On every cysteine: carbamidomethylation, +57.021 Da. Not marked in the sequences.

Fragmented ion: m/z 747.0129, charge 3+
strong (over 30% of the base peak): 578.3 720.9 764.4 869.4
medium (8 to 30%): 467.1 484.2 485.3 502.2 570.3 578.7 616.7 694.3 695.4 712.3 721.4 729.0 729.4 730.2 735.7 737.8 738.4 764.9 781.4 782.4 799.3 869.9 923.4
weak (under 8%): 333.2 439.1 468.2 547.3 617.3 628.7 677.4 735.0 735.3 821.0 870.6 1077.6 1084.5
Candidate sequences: {"ESGNNPISPSTPPEHASAYQR": "good, 90%"}
Mods: none; Elemental formula: C94H143N29O35; Calculated monoisotopic mass: 2238.0301 Da; Precursor error: -5.9 ppm; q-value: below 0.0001; Protein: Uncharacterized protein (AB1Y20_007492, A0AB34IVK8); Protein's organism: Prymnesium parvum; Measured neutral mass: 2238.017 Da
Marked peaks: {"y10^2+": 578.3, "y11^2+": 628.7, "y13^2+": 720.9, "y14^2+": 764.4, "y15^2+": 821.0, "y16^2+": 869.4, "b5": 502.2, "b7": 712.3, "b8": 799.3, "b11": 1084.5, "y6-H2O": 677.4, "b5-H2O": 484.2, "b5-NH3": 485.3, "b7-H2O": 694.3, "b8-H2O": 781.4}

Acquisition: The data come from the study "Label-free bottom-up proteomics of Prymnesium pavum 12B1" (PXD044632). The sample was prepared from Prymnesium parvum. The peptides result from digestion with trypsin. MS instrument: Orbitrap Fusion | fragmentation: CID. Fragment tolerance: 0.5 m/z.